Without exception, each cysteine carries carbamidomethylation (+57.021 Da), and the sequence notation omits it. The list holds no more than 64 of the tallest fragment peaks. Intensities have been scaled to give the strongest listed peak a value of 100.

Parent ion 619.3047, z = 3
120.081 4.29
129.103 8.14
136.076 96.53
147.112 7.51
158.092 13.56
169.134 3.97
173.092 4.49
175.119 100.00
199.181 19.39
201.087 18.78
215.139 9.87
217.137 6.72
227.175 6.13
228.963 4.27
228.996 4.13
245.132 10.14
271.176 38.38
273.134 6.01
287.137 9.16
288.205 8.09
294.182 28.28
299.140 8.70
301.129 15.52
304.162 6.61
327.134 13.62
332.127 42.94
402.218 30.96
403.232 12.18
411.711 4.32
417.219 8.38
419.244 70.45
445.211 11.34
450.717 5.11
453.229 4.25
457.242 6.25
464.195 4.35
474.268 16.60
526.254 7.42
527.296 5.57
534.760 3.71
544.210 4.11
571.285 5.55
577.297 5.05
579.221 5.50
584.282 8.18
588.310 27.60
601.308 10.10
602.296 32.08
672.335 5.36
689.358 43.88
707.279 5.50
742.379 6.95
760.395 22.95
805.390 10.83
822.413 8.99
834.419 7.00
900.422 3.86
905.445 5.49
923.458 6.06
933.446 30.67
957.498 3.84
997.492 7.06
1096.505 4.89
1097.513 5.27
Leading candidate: LIYHYN(deam)QYATNAVER - 0.95
Monoisotopic mass: 1854.8901 Da | Intensity explained: 54% | Stretches of unproven order: Y3-H4, Y5-N6
Fragment assignments:
ion	m/z
imm Y	136.076
y1-NH3+	158.092
internal AT	173.092
y1+	175.119
a2+	199.181
b2+	227.175
internal YH-CO	273.134
y2-NH3+	287.137
internal YH	301.129
y2+	304.162
y3+	403.232
y8-H2O++	453.229
y4-NH3+	457.242
internal YHY	464.195
y4+	474.268
b4+	527.296
y5-NH3+	571.285
internal YHYN(deam)	579.221
b9++	584.282
y5+	588.310
y6-NH3+	672.335
y6+	689.358
y7-H2O+	742.379
y7+	760.395
b6+	805.390
y8-H2O+	905.445
y8+	923.458
b7+	933.446
b8+	1096.505
b8+ isotope	1097.513

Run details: Experimental condition: organism: Metallosphaera javensis; material: whole cells; treatment: none (host monoculture). For digestion, trypsin was used. Instrument = Orbitrap Exploris 480; fragmentation = HCD.